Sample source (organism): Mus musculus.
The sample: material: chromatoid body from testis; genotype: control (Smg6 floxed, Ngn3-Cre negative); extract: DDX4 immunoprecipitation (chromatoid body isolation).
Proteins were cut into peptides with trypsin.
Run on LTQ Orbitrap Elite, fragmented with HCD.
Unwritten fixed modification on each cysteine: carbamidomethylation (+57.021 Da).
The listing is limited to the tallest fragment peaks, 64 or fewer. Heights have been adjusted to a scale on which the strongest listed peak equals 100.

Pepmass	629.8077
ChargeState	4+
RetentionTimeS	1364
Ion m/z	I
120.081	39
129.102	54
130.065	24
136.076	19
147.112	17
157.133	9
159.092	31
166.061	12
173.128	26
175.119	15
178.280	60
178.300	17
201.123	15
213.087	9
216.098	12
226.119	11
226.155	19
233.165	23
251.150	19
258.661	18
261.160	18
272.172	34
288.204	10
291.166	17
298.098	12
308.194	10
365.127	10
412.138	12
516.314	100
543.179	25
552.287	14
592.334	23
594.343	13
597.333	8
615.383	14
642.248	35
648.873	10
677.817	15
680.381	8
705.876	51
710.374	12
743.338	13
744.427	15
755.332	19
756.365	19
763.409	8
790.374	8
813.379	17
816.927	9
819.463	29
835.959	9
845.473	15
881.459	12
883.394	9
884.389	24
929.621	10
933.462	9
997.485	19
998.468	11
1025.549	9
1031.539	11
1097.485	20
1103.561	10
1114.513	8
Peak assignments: y1-H2O = 129.102 | y1 = 147.112 | imm. W = 159.092 | y5^2 = 258.661 | y3 = 291.166 | b2 = 298.098 | y6^2 = 308.194 | b3 = 412.138 | y5 = 516.314 | b4 = 543.179 | y6 = 615.383 | b5 = 642.248 | b11^2 = 677.817 | y12^2 = 710.374 | b12^2 = 743.338 | y7 = 744.427 | b6 = 755.332 | y14^2 = 816.927 | y8 = 845.473 | y9 = 1031.539 | b9 = 1097.485
Likeliest peptide: HCNMVLENVKEMWTEVPKSGK
Reliability: 0.99
Theoretical neutral mass: 2515.2022 Da | Error: -0.2 ppm | Explained intensity: 39% | Bond coverage: 15 of 20 | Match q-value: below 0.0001 | Source protein: Small nuclear ribonucleoprotein Sm D2 (Snrpd2, P62317) | Residues: 62-82 | Species: Mus musculus | Measured neutral mass: 2515.202 Da | Order not fixed by the main ion series: H1-C2, N8-V9, K10-E11, P17-K18, S19-G20